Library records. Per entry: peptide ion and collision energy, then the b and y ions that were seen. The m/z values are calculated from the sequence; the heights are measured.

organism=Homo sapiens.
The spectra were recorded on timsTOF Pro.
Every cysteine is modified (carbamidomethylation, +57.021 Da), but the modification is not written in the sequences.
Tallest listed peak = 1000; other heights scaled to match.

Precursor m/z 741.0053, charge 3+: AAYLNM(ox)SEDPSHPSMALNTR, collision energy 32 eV
• 306.145 <584> b3
• 513.761 <1000> y9++
• 574.331 <487> y5
• 663.317 <372> y12++
• 680.307 <478> b6
• 727.838 <398> y13++
• 771.354 <460> y14++
• 844.872 <575> y15++
• 889.456 <761> y8
• 901.893 <655> y16++
• 958.435 <796> y17++

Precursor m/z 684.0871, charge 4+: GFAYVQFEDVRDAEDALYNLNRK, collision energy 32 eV
• 276.134 <609> b3
• 439.198 <536> b4
• 460.769 <918> y7++
• 530.341 <582> y4
• 644.384 <500> y5
• 789.405 <682> y13++
• 807.447 <545> y6
• 838.939 <1000> y14++
• 896.453 <773> y15++
• 960.974 <300> y16++
• 991.568 <200> y8
• 1034.508 <691> y17++
• 1098.538 <418> y18++
• 1148.072 <918> y19++

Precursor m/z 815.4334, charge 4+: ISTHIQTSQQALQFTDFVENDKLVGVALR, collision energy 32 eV
• 498.759 <505> b9++
• 562.788 <660> b10++
• 598.307 <738> b11++
• 614.398 <806> y6
• 680.373 <311> b6
• 787.930 <680> y14++
• 838.454 <1000> y15++
• 911.989 <641> y16++
• 976.018 <505> y17++
• 1308.691 <437> b12

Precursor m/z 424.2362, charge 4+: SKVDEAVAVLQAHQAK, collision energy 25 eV
• 398.227 <1000> y7++
• 400.711 <255> b8++
• 430.230 <245> b4
• 483.267 <529> y4
• 554.305 <441> y5
• 559.272 <882> b5
• 630.309 <735> b6
• 682.363 <814> y6
• 729.378 <588> b7
• 795.447 <333> y7
• 800.415 <824> b8

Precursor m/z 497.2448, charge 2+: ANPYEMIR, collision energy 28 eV
• 288.203 <158> y2
• 419.243 <421> y3
• 548.286 <490> y4
• 711.349 <718> y5
• 808.402 <1000> y6
• 922.445 <411> y7

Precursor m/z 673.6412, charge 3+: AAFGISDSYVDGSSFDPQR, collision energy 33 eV
• 290.150 <204> b3
• 347.171 <240> b4
• 400.230 <1000> y3
• 418.698 <313> y7++
• 447.209 <436> y8++
• 460.255 <302> b5
• 515.257 <644> y4
• 547.287 <415> b6
• 662.314 <218> b7
• 662.326 <651> y5
• 749.346 <662> b8
• 749.358 <498> y6
• 780.334 <327> y14++
• 836.390 <287> y7
• 836.876 <320> y15++
• 893.411 <167> y8
• 912.410 <313> b9
• 1008.438 <262> y9
• 1011.478 <160> b10
• 1107.506 <171> y10
• 1183.527 <80> b12
• 1357.591 <124> b14
• 1559.661 <65> y14

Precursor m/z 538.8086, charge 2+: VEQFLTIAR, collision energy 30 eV
• 229.118 <427> b2
• 246.156 <350> y2
• 357.177 <1000> b3
• 359.240 <564> y3
• 460.288 <671> y4
• 504.245 <231> b4
• 573.372 <944> y5
• 617.329 <419> b5
• 720.440 <872> y6
• 831.461 <244> b7
• 848.499 <547> y7
• 977.541 <321> y8

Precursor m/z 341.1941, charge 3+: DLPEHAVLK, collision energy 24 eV
• 260.197 <674> y2
• 359.265 <511> y3
• 397.232 <1000> y7++
• 430.302 <837> y4
• 567.361 <652> y5
• 696.404 <522> y6

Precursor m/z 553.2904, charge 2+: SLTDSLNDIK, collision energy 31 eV
• 201.123 <322> b2
• 260.197 <479> y2
• 375.224 <296> y3
• 489.267 <403> y4
• 602.351 <444> y5
• 689.383 <1000> y6
• 731.357 <209> b7
• 804.410 <898> y7
• 905.457 <571> y8
• 1018.542 <245> y9

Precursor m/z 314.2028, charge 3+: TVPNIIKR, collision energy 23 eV
• 303.214 <1000> y2
• 370.742 <656> y6++
• 416.298 <832> y3
• 529.382 <603> y4
• 643.425 <641> y5
• 740.478 <702> y6